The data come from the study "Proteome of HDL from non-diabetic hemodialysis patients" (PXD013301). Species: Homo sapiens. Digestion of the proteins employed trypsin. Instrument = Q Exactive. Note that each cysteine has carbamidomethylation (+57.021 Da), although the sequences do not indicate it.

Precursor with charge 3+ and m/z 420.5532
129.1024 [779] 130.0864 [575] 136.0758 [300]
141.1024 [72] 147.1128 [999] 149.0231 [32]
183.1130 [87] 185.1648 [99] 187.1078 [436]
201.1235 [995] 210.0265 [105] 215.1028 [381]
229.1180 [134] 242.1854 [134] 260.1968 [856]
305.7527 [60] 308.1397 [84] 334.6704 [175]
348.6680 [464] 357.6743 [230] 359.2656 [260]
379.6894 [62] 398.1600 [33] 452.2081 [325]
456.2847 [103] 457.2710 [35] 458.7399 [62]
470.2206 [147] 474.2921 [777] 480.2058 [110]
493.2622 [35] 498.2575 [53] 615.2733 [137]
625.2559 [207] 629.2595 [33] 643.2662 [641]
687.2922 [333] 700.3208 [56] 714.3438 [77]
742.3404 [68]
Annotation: no assignments
Candidate: unassigned
Neutral mass: 1258.638 Da